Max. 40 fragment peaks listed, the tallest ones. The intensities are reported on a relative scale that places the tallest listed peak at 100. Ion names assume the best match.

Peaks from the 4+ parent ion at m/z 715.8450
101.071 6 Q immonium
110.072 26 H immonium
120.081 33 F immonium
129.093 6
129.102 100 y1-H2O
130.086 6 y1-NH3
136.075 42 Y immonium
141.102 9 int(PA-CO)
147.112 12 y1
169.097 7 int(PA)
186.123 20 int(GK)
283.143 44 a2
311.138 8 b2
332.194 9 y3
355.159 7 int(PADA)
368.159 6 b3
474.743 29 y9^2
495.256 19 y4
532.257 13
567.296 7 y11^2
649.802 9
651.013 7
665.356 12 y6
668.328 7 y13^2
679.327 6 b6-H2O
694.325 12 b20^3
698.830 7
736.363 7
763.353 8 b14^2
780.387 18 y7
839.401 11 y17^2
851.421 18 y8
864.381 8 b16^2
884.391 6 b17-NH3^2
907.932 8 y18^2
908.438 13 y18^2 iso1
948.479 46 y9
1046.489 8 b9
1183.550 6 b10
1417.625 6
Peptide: FYGKNSSYVHGGLDSN(+0.98)GKPADAVYGQK, near certain, 98%
Modified residues: deamidation on N16
Molecular formula: C127H186N34O42
Bonds covered: 13 of 26
Species: Homo sapiens

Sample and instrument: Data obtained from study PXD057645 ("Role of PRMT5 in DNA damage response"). Taxonomy: Homo sapiens. The study examines PRMT5, a symmetric arginine dimethyltransferase, and its interacting nuclear and mitochondrial proteins in human cells, and evaluates arginine methylation of these partners. Experimental condition: treatment: untreated. The digestion used trypsin. MS2 spectra: HCD, acquired on Orbitrap Exploris 240.